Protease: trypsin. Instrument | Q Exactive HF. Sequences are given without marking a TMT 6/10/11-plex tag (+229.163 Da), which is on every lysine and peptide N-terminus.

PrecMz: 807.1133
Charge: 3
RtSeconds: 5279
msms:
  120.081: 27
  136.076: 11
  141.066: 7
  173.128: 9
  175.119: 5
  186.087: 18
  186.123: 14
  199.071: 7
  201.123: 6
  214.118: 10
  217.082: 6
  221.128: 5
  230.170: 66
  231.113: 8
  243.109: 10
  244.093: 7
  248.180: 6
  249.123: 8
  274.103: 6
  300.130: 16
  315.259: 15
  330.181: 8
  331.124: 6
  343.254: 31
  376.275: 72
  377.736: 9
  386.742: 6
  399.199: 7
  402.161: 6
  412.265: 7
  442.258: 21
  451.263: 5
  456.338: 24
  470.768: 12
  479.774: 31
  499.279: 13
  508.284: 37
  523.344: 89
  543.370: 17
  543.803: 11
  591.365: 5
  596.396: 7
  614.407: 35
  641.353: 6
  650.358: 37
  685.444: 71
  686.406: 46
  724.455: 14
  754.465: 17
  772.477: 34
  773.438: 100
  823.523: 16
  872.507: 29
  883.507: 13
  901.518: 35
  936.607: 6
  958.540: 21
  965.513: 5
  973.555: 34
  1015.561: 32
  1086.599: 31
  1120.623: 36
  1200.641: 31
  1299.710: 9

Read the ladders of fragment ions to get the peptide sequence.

The neutral mass calculated from the precursor m/z 807.1133 and charge 3+ is 2418.318 Da.

y ladder (C-terminus first), start = water + proton (19.018):
y1 376.275: +357.257 = K(+229.16)
y2 523.344: +147.069 = F
y3 686.406: +163.062 = Y
y4 773.438: +87.032 = S
y5 872.507: +99.069 = V
y6 973.555: +101.048 = T
y7 1120.623: +147.068 = F
How far from the last y ion to MH+? 1298.70 = an unread stretch

b series | from N-terminus | start H+ (1.007):
b1 343.254: +342.247 = L/I with the terminal +229.16
b2 456.338: +113.084 = L/I
b3 543.370: +87.032 = S
b4 614.407: +71.037 = A
b5 685.444: +71.037 = A
b6 772.477: +87.033 = S
b7 901.518: +129.041 = E
b8 958.540: +57.022 = G
b9 1015.561: +57.021 = G
b10 1086.599: +71.038 = A
b11 1200.641: +114.042 = N
b12 1299.710: +99.069 = V

The peptide matched here is IISAASEGGANVFTVSYFK; its mass is calculated as 2418.320 Da. The mass differences alone cannot distinguish L from I.

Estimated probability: 0.99
Peak assignments: 376.275 is y1; 523.344 is y2; 686.406 is y3; 773.438 is y4; 872.507 is y5; 973.555 is y6; 1120.623 is y7; 343.254 is b1; 456.338 is b2; 543.370 is b3; 614.407 is b4; 685.444 is b5; 772.477 is b6; 901.518 is b7; 958.540 is b8; 1015.561 is b9; 1086.599 is b10; 1200.641 is b11; 1299.710 is b12; 596.396 is b4-H2O; 754.465 is b6-H2O; 883.507 is b7-H2O; 315.259 is a1; 173.128 is internal-IS-CO; 186.087 is internal-AN; 186.123 is internal-NV-CO; 199.071 is internal-SE-H2O; 201.123 is internal-IS; 214.118 is internal-NV; 217.082 is internal-SE; 221.128 is internal-FT-CO; 231.113 is internal-FT-H2O; 243.109 is internal-GAN; 244.093 is internal-EGG; 249.123 is internal-FT; 274.103 is internal-SEG; 300.130 is internal-GGAN; 331.124 is internal-SEGG; 120.081 is imm. F; 136.076 is imm. Y; 230.170 is tag ion